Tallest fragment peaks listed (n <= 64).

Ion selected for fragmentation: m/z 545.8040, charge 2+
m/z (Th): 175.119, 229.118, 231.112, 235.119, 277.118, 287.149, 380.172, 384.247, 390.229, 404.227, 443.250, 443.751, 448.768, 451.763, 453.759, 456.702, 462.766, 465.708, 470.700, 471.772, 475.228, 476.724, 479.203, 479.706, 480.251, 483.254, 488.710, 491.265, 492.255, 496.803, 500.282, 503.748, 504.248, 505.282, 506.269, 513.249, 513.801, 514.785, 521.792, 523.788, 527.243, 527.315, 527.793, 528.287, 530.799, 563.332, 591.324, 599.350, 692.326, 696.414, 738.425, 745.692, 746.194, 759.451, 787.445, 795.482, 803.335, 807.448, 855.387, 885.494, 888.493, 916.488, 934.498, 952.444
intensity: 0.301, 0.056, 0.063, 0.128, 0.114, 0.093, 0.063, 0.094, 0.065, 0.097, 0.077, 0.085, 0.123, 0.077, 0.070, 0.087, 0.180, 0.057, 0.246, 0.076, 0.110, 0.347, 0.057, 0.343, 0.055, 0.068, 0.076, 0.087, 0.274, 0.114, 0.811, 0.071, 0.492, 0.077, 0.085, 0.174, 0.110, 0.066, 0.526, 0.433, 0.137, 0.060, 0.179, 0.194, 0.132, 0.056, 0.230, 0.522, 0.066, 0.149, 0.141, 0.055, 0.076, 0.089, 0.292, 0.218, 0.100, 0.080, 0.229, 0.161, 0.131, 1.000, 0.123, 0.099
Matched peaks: 175.119 [y1 +R] | 500.282 [y4 +PVE] | 599.350 [y5 +V] | 451.763 [y7 2+ +FR] | 492.255 [b4] | 591.324 [b5 +V] | 787.445 [b7 +PV] | 916.488 [b8 +E] | 483.254 [y4-NH3] | 738.425 [y6-NH3] | 885.494 [y7-NH3] | 443.250 [y7-NH3 2+] | 475.228 [b4-NH3] | 563.332 [a5] | 759.451 [a7] | 888.493 [a8] | 443.751 [y7-NH3 2+ iso1]
Best candidate: STFRVPVER, very high
Mods: none | Calculated mass: 1089.5931 Da | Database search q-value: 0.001 | Organism: Homo sapiens | Precursor neutral mass: 1089.593 Da | Order not shown by the fragments: S1-T2, F3-R4, P6-V7

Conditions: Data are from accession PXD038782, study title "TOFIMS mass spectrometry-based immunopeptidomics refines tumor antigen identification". organism=Homo sapiens. Recorded for this sample: extract: HLA ligand immunoaffinity purification; method: Orbitrap Fusion Lumos DDA. No protease was added before measurement. Acquired with CID fragmentation.